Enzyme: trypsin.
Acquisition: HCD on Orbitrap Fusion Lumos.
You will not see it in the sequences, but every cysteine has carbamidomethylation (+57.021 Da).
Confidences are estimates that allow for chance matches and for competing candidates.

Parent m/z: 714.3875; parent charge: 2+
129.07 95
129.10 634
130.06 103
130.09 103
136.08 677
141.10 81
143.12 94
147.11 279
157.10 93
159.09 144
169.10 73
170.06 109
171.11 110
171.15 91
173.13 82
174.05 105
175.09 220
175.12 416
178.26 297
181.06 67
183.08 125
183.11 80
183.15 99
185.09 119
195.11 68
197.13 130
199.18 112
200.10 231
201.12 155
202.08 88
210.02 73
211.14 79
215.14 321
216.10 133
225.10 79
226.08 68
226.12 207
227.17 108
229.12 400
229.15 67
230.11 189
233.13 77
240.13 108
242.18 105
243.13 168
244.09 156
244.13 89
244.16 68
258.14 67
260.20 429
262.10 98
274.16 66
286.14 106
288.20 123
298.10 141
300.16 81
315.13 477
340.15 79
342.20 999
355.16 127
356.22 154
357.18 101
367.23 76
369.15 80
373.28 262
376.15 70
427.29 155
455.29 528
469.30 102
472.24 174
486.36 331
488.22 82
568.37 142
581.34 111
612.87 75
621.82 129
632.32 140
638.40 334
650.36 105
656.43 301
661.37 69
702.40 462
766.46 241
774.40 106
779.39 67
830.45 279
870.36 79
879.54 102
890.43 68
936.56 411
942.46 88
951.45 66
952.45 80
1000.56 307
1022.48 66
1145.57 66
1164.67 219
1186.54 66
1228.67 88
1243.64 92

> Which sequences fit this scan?
1) AQDLGIQPM[+15.9949]AVIR (99%)

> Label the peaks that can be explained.
175.12 (y1); 183.08 (b2-NH3); 200.10 (b2); 288.20 (y2); 298.10 (b3-NH3); 315.13 (b3); 638.40 (y6-CH4SO); 702.40 (y6); 766.46 (y7-CH4SO); 830.45 (y7); 879.54 (y8-CH4SO); 936.56 (y9-CH4SO); 952.45 (b9-H2O); 1000.56 (y9); 1164.67 (y11-CH4SO); 1228.67 (y11)

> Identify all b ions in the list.
b2 and b3.

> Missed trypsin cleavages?
None present.

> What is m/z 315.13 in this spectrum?
At m/z 315.13 the ion is b3, which denotes the first 3 residues (AQD), charge 1+.

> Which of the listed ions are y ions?
y1, y2, y6, y7, y9 and y11.